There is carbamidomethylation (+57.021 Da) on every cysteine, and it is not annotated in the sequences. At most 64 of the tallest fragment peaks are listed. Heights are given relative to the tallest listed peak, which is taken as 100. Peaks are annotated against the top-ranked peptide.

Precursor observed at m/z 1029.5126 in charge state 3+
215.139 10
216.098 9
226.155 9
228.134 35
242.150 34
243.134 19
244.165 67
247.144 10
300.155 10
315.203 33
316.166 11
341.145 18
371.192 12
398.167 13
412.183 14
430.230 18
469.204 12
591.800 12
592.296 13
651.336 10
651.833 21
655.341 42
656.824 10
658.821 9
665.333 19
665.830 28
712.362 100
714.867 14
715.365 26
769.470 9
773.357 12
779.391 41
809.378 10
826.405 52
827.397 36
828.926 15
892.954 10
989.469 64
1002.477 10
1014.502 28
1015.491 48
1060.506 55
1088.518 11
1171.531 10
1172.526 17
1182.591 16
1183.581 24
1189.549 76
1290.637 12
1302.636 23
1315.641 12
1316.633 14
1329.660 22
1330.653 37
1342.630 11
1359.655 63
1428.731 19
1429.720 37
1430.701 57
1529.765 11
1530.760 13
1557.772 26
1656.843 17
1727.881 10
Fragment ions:
y_7+ 712.362
y_11+ 1189.549
y_2+ 244.165
y_9+ 989.469
y_13+ 1359.655
y_14+ 1430.701
y_10+ 1060.506
y_8+ 826.405
y_6+ 655.341
b_14++ 779.391
internal VAG 228.134
b_2+ 242.150
y_3+ 315.203
b_12++ isotope 665.830
b_9+ 1014.502
b_14+ 1557.772
y_12+ 1302.636
b_12+ 1329.660
b_12++ 665.333
internal IE 243.134
b_13+ 1428.731
y_4+ 430.230
internal PQD 341.145
b_15+ 1656.843
y_11-NH3+ 1172.526
b_11+ 1182.591
b_15++ 828.926
b_13++ 714.867
internal PQDA 412.183
y_15+ isotope 1530.760
internal GPQD 398.167
y_25++ 1315.641
internal AGIE 371.192
b_11++ 591.800
internal PAF 316.166
y_15+ 1529.765
y_13-NH3+ 1342.630
b_16+ 1727.881
y_8-NH3+ 809.378
internal IE-CO 215.139
b_17++ 892.954
y_11-H2O+ 1171.531
internal Q[Deamidated]VA 300.155
internal FV 247.144
b_12-NH3++ 656.824
y_2-H2O+ 226.155
internal TN 216.098
Proposed peptide: LQTNVYSHAPAFVQ[Deamidated]VAGIEAYNGPQDAPK
Conf.: 70%
Next best: LQ[Deamidated]TNVYSHAPAFVQVAGIEAYNGPQDAPK, probability 15%; LQTN[Deamidated]VYSHAPAFVQVAGIEAYNGPQDAPK, probability 10%
Protein match: Aminotransferase (COPRO5265_1194, B5Y9Q5); Precursor neutral mass: 3085.516 Da

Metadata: The sample: organism: SEM1b microbial consortium (Ruminiclostridium thermocellum, Coprothermobacter proteolyticus, Methanothermobacter thermautotrophicus and others); material: cells from culture; medium: spruce cellulose medium; time: 23 h. Digestion protease: trypsin. Data were collected with HCD fragmentation on Q Exactive.